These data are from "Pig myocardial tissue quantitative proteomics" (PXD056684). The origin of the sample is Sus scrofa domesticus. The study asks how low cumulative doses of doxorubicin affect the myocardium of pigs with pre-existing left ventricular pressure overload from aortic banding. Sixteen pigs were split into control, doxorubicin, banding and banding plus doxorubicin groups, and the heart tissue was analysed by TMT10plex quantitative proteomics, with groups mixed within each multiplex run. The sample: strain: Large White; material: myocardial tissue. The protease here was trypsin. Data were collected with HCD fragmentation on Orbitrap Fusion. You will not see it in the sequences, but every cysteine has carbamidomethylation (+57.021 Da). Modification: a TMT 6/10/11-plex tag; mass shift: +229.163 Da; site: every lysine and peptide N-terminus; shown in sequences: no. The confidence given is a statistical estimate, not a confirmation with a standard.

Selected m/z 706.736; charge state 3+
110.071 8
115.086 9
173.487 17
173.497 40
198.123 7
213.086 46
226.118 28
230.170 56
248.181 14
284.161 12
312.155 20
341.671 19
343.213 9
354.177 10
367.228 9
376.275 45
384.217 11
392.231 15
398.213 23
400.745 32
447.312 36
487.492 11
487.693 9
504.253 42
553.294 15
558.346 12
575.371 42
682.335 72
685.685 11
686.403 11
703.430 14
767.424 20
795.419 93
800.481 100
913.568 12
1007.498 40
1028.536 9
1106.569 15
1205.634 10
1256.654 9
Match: HGEEIPDVVLPQQAK
Match probability: 99%
Other candidates: none close
Calculated mass: 2117.1886 Da | Explained intensity: 84% | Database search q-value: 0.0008
Fragment annotation: 110.071 imm. H; 198.123 int. PQ-CO; 213.086 int. PD; 226.118 int. PQ; 230.170 whole tag; 312.155 int. PDV; 341.671 b(4)²⁺; 354.177 int. PQQ; 367.228 b(1); 376.275 y(1); 392.231 y(5)-NH3²⁺; 398.213 b(5)²⁺; 400.745 y(5)²⁺; 447.312 y(2); 504.253 b(7)²⁺; 553.294 b(3); 558.346 y(3)-NH3; 575.371 y(3); 682.335 b(4); 686.403 y(4)-NH3; 703.430 y(4); 767.424 a(5); 795.419 b(5); 800.481 y(5); 913.568 y(6); 1007.498 b(7); 1106.569 b(8); 1205.634 b(9)